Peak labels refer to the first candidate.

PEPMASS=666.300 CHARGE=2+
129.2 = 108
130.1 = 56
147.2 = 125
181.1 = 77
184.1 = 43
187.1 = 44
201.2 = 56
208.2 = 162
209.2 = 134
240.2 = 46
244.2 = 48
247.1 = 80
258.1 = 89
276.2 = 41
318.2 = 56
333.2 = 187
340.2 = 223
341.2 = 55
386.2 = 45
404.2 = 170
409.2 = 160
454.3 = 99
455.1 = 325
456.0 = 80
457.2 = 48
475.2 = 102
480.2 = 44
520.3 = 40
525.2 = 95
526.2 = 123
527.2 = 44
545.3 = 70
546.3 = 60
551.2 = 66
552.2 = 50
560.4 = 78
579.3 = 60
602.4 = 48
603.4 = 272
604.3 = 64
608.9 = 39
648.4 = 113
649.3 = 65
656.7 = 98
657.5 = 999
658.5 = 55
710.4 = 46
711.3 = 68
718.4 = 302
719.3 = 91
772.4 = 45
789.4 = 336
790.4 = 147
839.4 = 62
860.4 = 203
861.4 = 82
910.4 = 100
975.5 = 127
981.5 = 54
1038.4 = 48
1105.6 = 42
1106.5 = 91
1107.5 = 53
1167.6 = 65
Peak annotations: {"147.2": "y1", "276.2": "y2", "333.2": "y3", "404.2": "y4", "475.2": "y5", "603.4": "y7", "718.4": "y8", "789.4": "y9", "860.4": "y10", "975.5": "y11", "1106.5": "y12", "602.4": "y13 2+", "129.2": "y1-H2O", "258.1": "y2-H2O", "772.4": "y9-NH3", "208.2": "b2-H2O", "340.2": "b3-NH3", "454.3": "b4-H2O", "455.1": "b4-NH3", "525.2": "b5-H2O", "526.2": "b5-NH3", "711.3": "b7-H2O", "839.4": "b9-H2O", "910.4": "b10-H2O", "981.5": "b11-H2O", "1038.4": "b12-H2O", "1167.6": "b13-H2O", "657.5": "p-H2O 2+", "456.0": "b4-NH3 iso1", "527.2": "b5-NH3 iso1", "604.3": "y7 iso1", "719.3": "y8 iso1", "790.4": "y9 iso1", "861.4": "y10 iso1", "1107.5": "y12 iso1"}
Peptide call: QPMN(+0.98)AADGAAAGEK
Confidence: firm
Bond coverage: 12 of 13
Source protein: Amino acid transporter heavy chain SLC3A2 (Slc3a2, P10852)
Taxon: Mus musculus
Precursor neutral mass: 1330.585 Da
Order taken from the database: G8-A9

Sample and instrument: Species: Mus musculus. Conditions of this sample: material: pancreatic cancer cells; genotype: wild type (parental); extract: cell surface biotinylation enrichment. The sample was digested using trypsin. The peptide ions were fragmented by HCD; the mass spectrometer was Orbitrap Fusion Lumos. Fragment tolerance: 0.5 m/z.